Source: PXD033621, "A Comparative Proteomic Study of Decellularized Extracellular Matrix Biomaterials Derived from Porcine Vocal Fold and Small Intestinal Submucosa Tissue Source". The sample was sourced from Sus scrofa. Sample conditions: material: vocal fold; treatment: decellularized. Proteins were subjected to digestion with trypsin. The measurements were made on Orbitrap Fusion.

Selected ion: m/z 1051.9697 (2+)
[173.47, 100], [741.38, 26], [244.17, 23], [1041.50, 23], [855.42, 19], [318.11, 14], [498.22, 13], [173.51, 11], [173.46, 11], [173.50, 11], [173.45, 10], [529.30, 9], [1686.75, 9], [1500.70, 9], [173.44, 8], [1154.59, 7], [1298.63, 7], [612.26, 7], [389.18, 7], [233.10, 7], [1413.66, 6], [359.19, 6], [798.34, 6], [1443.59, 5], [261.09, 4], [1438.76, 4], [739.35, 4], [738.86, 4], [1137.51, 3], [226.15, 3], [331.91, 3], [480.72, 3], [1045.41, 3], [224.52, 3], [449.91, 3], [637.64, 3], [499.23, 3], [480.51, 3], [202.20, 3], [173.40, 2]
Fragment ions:
ion	m/z
y2-H2O	226.15
a2	233.10
y2	244.17
b2	261.09
b3	318.11
y3	359.19
internal PDGID	498.22
y5	529.30
y7	741.38
y8	855.42
y9	1041.50
y10	1154.59
y12	1298.63
y13	1413.66
y14	1500.70
y16	1686.75
Likeliest peptide: C[+58.0055]VGVGESDGSIWNPDGIDPK, firm
Mods: carboxymethylation on C1 | Elemental formula: C89H135N23O34S | Theoretical neutral mass: 2101.9262 Da | Share of listed intensity explained: 46% | Backbone bonds with an ion: 13 of 19 | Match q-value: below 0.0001